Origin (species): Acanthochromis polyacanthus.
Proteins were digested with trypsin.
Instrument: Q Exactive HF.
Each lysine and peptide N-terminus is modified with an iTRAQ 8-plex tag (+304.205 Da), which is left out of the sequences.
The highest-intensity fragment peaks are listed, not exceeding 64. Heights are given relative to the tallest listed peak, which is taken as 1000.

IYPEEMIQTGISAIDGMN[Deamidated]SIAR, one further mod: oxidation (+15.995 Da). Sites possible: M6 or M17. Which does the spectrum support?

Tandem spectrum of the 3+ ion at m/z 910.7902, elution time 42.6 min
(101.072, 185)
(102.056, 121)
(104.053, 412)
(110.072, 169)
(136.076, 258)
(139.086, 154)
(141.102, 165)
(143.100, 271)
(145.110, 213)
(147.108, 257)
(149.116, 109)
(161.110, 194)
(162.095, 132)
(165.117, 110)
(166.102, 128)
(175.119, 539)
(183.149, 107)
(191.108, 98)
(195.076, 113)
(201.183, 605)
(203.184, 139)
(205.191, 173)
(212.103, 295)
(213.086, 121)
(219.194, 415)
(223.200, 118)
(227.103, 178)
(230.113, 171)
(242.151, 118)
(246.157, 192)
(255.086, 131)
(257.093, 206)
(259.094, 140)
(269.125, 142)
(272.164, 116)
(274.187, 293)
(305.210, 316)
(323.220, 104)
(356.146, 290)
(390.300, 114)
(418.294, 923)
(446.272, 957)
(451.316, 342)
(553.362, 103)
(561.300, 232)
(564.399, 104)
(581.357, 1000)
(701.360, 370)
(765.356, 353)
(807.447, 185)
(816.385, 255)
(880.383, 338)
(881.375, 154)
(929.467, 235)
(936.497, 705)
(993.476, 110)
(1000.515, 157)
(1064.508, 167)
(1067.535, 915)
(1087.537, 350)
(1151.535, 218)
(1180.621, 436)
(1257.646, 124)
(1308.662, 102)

A fit to y7 at 765.356, b6 at 1067.535 and b7 at 1180.621 is obtained with M17 and not with M6. Site = M17; peptide = IYPEEMIQTGISAIDGM[Oxidation]N[Deamidated]SIAR.

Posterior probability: 99%
Ions assigned: [(101.072, "immonium Q"), (102.056, "immonium E"), (104.053, "immonium M"), (136.076, "immonium Y"), (175.119, "y1"), (212.103, "int QT-H2O"), (227.103, "int PE"), (230.113, "int QT"), (242.151, "int IQ"), (246.157, "y2"), (259.094, "int EE"), (305.210, "intact tag"), (356.146, "int PEE"), (390.300, "a1"), (418.294, "b1"), (446.272, "y4"), (553.362, "a2"), (561.300, "y5"), (581.357, "b2"), (701.360, "y7-CH4SO"), (765.356, "y7"), (807.447, "b4"), (816.385, "y8-CH4SO"), (880.383, "y8"), (929.467, "y9-CH4SO"), (936.497, "b5"), (993.476, "y9"), (1064.508, "y10"), (1067.535, "b6"), (1087.537, "y11-CH4SO"), (1151.535, "y11"), (1180.621, "b7"), (1257.646, "y13-CH4SO"), (1308.662, "b8")]